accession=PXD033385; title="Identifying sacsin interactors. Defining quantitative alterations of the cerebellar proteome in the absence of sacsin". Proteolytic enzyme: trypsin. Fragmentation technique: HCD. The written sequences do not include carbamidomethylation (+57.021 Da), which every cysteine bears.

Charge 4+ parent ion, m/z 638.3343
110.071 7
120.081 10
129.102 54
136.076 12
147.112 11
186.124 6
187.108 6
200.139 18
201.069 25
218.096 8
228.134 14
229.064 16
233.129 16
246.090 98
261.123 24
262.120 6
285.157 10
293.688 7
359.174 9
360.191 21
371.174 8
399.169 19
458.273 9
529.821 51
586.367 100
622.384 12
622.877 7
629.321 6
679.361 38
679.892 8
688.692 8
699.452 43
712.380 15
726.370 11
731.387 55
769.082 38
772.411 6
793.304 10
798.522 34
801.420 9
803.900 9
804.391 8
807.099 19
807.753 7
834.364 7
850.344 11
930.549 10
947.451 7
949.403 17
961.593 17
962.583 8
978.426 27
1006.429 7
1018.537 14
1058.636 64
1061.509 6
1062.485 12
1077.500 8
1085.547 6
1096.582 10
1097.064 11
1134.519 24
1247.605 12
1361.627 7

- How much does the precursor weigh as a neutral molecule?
  With 1.00728 as the proton mass, (m/z − 1.00728) × 4 = 2549.308 Da.

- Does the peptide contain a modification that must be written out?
  Yes, this peptide carries deamidation on N12.

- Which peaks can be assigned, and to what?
  147.112 [y1+ +K], 586.367 [y5+], 293.688 [y5++], 699.452 [y6+ +L], 798.522 [y7+ +V], 961.593 [y8+ +Y], 1058.636 [y9+ +P], 529.821 [y9++], 622.384 [y11++ +GK], 679.892 [y12++ +N(deam)], 1018.537 [y18++], 679.361 [y18+++], 712.380 [y19+++ +V], 1096.582 [y20++ +G], 731.387 [y20+++], 769.082 [y21+++ +L], 807.099 [y22+++ +N], 246.090 [b2+ +MN], 359.174 [b3+ +L], 1077.500 [b10+], 129.102 [y1-H2O+], 229.064 [b2-NH3+], 399.169 [b4-NH3+], 218.096 [a2+], 186.124 [internal-GK], 187.108 [internal-SV], 200.139 [internal-NL-CO], 228.134 [internal-NL], 233.129 [internal-PY-CO], 261.123 [internal-PY], 285.157 [internal-NLG], 360.191 [internal-PYV], 136.076 [immonium Y]

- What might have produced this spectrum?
  MNLGVGAYRDDN(deam)GKPYVLPSVRK (very likely)

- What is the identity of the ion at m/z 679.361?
  At m/z 679.361: y18+++, corresponding to the last 18 residues (GAYRDDNGKPYVLPSVRK), charge 3+.

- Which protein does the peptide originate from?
  Aspartate aminotransferase, mitochondrial (GOT2, P00505, Homo sapiens), residues 60 to 82 (shared; other genes: 1).

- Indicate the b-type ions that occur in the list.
  b2, b3 and b10.